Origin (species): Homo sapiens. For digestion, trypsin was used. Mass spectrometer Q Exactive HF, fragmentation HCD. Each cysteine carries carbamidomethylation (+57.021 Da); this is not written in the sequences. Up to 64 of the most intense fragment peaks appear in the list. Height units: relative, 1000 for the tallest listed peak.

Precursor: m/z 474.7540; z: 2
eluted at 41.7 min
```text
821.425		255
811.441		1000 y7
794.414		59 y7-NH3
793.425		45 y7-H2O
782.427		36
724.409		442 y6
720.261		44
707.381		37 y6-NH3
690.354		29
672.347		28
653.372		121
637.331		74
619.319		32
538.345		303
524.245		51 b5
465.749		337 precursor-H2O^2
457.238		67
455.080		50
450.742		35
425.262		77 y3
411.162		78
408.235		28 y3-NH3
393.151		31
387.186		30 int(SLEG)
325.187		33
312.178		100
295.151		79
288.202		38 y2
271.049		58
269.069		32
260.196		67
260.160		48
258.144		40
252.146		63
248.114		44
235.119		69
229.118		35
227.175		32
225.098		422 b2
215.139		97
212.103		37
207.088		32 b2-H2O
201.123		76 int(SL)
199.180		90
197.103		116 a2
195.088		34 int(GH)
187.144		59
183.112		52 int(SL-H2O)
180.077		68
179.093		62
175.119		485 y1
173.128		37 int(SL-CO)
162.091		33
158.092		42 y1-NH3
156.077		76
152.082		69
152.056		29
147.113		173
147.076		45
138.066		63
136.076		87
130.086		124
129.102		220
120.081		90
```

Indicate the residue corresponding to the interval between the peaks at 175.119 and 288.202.
The separation is 113.083, consistent with leucine or isoleucine (L/I) at residue mass 113.084.

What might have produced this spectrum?
1. HSLEGHLR	95%

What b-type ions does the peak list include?
b2 and b5.

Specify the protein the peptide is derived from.
Cationic amino acid transporter 2 (SLC7A2, P52569), residues 605 to 612.

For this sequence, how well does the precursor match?
The m/z should be 474.7541 in theory, so the error is -0.3 ppm.

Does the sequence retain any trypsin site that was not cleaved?
None.